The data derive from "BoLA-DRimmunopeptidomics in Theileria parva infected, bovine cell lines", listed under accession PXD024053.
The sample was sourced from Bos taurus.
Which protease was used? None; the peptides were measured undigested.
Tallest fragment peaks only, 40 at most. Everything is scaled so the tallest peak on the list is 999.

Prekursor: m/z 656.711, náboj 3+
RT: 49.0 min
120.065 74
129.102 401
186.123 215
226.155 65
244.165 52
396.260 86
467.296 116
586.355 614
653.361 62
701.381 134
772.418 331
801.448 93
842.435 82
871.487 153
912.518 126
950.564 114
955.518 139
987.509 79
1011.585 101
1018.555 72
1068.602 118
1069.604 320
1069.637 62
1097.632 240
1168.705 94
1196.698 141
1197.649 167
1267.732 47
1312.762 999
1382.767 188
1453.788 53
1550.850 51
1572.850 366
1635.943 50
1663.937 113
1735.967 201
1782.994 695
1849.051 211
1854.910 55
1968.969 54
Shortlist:
  GKPLPKDLTFVADPKAGIT | 0.99
Mods: none | Formula: C91H150N22O26 | Calculated monoisotopic mass: 1967.1092 Da | Explained intensity: 58% | Cleavages seen: 9 of 18 | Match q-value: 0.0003 | Organism: Bos taurus | Precursor neutral mass: 1967.111 Da | Residues the ladder does not order: G1-K2, P3-L4, P5-T9, P14-G17
Ion assignments:
120.065 74 = y1
129.102 401 = unknown
186.123 215 = b2
226.155 65 = internal KP
244.165 52 = unknown
396.260 86 = b4
467.296 116 = internal PKAGI
586.355 614 = y6
653.361 62 = unknown
701.381 134 = y7
772.418 331 = y8
801.448 93 = unknown
842.435 82 = unknown
871.487 153 = y9
912.518 126 = unknown
950.564 114 = b9
955.518 139 = unknown
987.509 79 = unknown
1011.585 101 = unknown
1018.555 72 = y10
1068.602 118 = unknown
1069.604 320 = unknown
1069.637 62 = a10
1097.632 240 = b10
1168.705 94 = a11
1196.698 141 = b11
1197.649 167 = unknown
1267.732 47 = b12
1312.762 999 = unknown
1382.767 188 = b13
1453.788 53 = unknown
1550.850 51 = unknown
1572.850 366 = y15
1635.943 50 = unknown
1663.937 113 = unknown
1735.967 201 = b17
1782.994 695 = y17
1849.051 211 = b18
1854.910 55 = unknown
1968.969 54 = unknown